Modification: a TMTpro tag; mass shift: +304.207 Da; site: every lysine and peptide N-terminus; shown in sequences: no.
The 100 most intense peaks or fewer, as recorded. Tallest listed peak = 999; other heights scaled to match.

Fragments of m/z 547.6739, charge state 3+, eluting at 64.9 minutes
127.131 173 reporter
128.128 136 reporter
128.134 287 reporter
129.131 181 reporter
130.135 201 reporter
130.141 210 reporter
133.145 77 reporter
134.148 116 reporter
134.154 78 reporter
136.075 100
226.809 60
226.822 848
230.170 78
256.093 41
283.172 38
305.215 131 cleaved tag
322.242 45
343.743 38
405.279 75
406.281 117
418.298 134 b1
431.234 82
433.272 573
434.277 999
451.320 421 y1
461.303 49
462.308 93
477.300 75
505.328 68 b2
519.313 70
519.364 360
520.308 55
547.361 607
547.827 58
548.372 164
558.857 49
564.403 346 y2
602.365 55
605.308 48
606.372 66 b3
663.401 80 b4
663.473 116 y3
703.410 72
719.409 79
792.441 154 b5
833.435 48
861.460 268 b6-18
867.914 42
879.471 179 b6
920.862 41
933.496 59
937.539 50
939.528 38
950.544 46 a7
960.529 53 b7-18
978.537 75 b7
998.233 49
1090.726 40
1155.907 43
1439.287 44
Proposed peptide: LSTGESVVIK, confident
PTMs: only the fixed ones | Calculated monoisotopic mass: 1640.0006 Da | Mass error: -0.4 ppm | Explained intensity: 40% | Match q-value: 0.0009 | Protein: Gene product involved in ubiquinone production (aarF, Q6MQN8) | Protein positions: 101-110 | Observed mass: 1640.000 Da | Residues whose order the peaks leave open: none

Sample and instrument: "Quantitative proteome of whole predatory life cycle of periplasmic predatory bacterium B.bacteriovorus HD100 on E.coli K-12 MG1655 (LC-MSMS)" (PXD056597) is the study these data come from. The sample under study is from Bdellovibrio bacteriovorus HD100. Conditions of this sample: strain: HD100 and K-12 MG1655; material: cell pellet; genotype: wild type; medium: Ca/HEPES buffer. Proteolysis: trypsin. Mass spectrometer used: Orbitrap Fusion Lumos.